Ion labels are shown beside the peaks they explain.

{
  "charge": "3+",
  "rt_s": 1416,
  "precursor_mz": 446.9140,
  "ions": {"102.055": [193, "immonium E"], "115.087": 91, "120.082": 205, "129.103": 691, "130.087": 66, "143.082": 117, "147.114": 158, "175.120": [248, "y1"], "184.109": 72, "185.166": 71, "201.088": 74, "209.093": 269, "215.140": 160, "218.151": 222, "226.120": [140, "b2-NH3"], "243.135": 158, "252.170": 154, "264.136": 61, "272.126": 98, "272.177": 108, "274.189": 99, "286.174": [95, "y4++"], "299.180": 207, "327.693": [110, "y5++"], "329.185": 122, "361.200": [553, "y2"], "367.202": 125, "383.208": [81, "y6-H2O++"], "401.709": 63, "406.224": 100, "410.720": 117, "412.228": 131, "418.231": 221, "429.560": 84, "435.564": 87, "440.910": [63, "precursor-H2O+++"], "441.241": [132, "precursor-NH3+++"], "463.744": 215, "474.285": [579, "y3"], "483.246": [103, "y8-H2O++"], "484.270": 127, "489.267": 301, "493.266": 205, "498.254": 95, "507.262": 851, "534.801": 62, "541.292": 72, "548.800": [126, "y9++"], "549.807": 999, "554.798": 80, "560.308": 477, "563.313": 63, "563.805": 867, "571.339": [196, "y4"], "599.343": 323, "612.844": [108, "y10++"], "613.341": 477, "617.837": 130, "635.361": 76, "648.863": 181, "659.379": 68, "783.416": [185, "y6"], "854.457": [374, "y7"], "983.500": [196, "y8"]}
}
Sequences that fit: {"NKLEAET(-h2o)PIWR": "strong"}
Calculated mass: 1337.7092 Da
Mass error: +8.2 ppm
Share of listed intensity explained: 26%
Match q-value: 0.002
Neutral mass: 1337.720 Da
Order not fixed by the main ion series: none

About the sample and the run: The sample: material: cells; genotype: wild type; treatment: electron donor: methanol; dose: 20 mM; medium: sulfate basal medium with cobalt and vitamin B12; time: mid-exponential phase. Enzymatic digestion was performed using trypsin. The mass spectrometer used was Orbitrap Exploris 480, with HCD as the fragmentation method.